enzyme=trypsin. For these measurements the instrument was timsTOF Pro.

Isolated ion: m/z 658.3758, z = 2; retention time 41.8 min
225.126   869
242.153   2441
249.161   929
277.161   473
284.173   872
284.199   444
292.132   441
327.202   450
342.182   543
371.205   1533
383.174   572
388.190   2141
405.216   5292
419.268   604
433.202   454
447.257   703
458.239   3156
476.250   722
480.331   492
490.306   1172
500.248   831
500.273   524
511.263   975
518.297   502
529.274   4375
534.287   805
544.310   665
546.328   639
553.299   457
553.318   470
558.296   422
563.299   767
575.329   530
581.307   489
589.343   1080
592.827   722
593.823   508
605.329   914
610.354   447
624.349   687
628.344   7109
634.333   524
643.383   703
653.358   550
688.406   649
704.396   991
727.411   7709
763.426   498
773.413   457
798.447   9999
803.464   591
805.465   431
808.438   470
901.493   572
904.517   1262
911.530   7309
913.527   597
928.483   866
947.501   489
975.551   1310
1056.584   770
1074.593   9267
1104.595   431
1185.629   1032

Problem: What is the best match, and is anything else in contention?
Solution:
- IQYLAVVASSHK (confidence 99%)

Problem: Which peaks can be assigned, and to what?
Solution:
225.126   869 [b2-NH3]
242.153   2441 [b2]
249.161   929 [?]
277.161   473 [?]
284.173   872 [y2]
284.199   444 [int LAV]
292.132   441 [int QY]
327.202   450 [?]
342.182   543 [?]
371.205   1533 [y3]
383.174   572 [?]
388.190   2141 [b3-NH3]
405.216   5292 [b3]
419.268   604 [?]
433.202   454 [?]
447.257   703 [y9-H2O++]
458.239   3156 [y4]
476.250   722 [int QYLA]
480.331   492 [?]
490.306   1172 [a4]
500.248   831 [?]
500.273   524 [?]
511.263   975 [y5-H2O]
518.297   502 [b4]
529.274   4375 [y5]
534.287   805 [?]
544.310   665 [?]
546.328   639 [?]
553.299   457 [?]
553.318   470 [?]
558.296   422 [?]
563.299   767 [?]
575.329   530 [?]
581.307   489 [?]
589.343   1080 [b5]
592.827   722 [y11-H2O++]
593.823   508 [?]
605.329   914 [?]
610.354   447 [?]
624.349   687 [?]
628.344   7109 [y6]
634.333   524 [?]
643.383   703 [?]
653.358   550 [?]
688.406   649 [b6]
704.396   991 [?]
727.411   7709 [y7]
763.426   498 [?]
773.413   457 [?]
798.447   9999 [y8]
803.464   591 [?]
805.465   431 [?]
808.438   470 [?]
901.493   572 [?]
904.517   1262 [?]
911.530   7309 [y9]
913.527   597 [?]
928.483   866 [?]
947.501   489 [?]
975.551   1310 [?]
1056.584   770 [y10-H2O]
1074.593   9267 [y10]
1104.595   431 [?]
1185.629   1032 [y11-NH3]

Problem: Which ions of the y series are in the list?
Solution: y2, y3, y4, y5, y6, y7, y8, y9 and y10.